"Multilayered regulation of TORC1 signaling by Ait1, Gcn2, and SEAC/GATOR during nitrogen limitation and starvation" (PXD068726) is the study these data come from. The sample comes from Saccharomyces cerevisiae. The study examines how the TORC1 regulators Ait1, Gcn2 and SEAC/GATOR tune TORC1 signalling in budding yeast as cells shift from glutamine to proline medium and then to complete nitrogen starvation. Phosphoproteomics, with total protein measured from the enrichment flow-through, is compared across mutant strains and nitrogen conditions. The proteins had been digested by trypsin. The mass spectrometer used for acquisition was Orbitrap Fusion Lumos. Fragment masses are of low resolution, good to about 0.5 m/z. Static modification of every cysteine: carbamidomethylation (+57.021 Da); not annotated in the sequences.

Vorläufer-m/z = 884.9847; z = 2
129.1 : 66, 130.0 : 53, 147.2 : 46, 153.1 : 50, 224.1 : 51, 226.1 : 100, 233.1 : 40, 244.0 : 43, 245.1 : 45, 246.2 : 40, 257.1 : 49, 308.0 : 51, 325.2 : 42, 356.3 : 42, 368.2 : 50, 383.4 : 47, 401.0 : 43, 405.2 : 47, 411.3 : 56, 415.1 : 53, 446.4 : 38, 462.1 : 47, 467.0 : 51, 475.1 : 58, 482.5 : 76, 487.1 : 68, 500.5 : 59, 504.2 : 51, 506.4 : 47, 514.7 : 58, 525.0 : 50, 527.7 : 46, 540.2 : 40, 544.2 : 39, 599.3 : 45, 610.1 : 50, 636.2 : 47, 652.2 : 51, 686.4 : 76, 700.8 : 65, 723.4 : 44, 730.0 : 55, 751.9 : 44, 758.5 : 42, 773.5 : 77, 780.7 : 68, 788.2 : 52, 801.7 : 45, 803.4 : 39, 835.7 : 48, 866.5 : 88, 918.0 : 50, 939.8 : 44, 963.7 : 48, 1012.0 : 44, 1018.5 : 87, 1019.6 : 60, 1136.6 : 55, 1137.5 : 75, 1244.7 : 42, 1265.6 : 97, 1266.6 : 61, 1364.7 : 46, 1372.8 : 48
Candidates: {"KQLEYLQDTYQVLK": "60%"}
Neutral mass: 1767.955 Da
Fragment matches:
* 866.5 = y7
* 1018.5 = b8
* 487.1 = y4
* 1019.6 = b8 isotope
* 257.1 = b2
* 147.2 = y1